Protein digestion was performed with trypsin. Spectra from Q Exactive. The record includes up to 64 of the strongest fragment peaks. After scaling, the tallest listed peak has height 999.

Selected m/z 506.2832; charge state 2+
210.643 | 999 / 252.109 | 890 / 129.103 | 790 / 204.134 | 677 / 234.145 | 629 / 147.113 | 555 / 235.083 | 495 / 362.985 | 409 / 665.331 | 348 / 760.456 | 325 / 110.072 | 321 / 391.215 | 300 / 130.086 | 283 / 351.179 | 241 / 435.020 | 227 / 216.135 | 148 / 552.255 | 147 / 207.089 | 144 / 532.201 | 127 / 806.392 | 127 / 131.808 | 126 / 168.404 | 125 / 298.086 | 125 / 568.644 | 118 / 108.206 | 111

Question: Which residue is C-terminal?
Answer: K = lysine.

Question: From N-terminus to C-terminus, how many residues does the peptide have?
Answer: The peptide has 9 residues.

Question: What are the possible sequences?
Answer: NHVSNIISK 0.99

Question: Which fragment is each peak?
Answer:
mz,ion
110.072,Imm-H
129.103,y1-H2O
130.086,y1-NH3
147.113,y1
216.135,y2-H2O
234.145,y2
235.083,b2-NH3
252.109,b2
351.179,b3
552.255,b5
665.331,b6
760.456,y7

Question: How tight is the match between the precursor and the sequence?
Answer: The calculated m/z equals 506.2827; accordingly, the error equals +0.9 ppm.

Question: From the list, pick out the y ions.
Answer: y1, y2 and y7.

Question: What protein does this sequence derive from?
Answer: Transcriptional regulatory protein LnrK (lnrK, P94439), residues 191 to 199.